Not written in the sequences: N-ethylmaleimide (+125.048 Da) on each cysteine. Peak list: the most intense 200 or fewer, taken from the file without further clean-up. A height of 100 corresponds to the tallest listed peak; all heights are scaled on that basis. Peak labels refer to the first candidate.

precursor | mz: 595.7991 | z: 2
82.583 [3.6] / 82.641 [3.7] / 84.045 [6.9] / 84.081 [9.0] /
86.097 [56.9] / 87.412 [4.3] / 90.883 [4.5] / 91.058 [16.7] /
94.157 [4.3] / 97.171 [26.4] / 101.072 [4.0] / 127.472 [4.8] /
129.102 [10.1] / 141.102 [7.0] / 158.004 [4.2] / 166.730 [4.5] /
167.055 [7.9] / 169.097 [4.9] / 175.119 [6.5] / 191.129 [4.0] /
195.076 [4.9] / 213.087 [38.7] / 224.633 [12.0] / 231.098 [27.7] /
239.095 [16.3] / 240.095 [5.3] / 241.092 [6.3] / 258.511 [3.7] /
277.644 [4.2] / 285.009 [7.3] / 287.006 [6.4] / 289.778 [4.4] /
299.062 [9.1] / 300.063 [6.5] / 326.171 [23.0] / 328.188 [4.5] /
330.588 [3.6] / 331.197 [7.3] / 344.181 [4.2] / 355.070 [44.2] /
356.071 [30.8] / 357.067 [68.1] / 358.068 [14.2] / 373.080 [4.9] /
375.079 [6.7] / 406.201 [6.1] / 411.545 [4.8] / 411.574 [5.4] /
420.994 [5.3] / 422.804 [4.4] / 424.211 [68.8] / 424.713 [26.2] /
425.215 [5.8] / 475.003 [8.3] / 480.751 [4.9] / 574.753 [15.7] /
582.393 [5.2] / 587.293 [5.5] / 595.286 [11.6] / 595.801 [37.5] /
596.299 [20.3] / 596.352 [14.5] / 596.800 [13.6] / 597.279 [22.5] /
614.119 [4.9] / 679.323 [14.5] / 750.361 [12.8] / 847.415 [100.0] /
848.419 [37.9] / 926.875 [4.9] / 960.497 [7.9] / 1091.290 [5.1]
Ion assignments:
- y3, 331.197
- y7, 679.323
- y8, 750.361
- y9, 847.415
- y9++, 424.211
- y10, 960.497
- y10++, 480.751
- b2, 231.098
- b3, 344.181
- y1-H2O, 129.102
- b2-H2O, 213.087
- b3-H2O, 326.171
- precursor++, 595.801
- internal-PA-CO, 141.102
- internal-PA, 169.097
- immonium E-H2O, 84.045
- immonium K-NH3, 84.081
- immonium L/I, 86.097
- y9++ isotope, 424.713
- y9++ 2nd isotope, 425.215
- precursor++ isotope, 596.299
- precursor++ 2nd isotope, 596.800
- y9 isotope, 848.419
Candidate: ETIPASSSSPSK
ID confidence: very likely
Modified residues: none; Molecular formula: C49H83N13O21; Theoretical neutral mass: 1189.5826 Da; Error: +0.8 ppm; Backbone bonds with an ion: 5 of 11; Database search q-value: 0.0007; Protein match: Phosphatidylserine synthase (Pss, Q9VPD3); Protein positions: 475-486; Measured neutral mass: 1189.584 Da

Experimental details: Biological source: Drosophila melanogaster. Experimental condition: strain: S2R+; material: cells; genotype: control knockdown (lacZ dsRNA). The proteins underwent trypsin digestion. Tandem mass spectra were obtained on Q Exactive Plus by means of HCD fragmentation.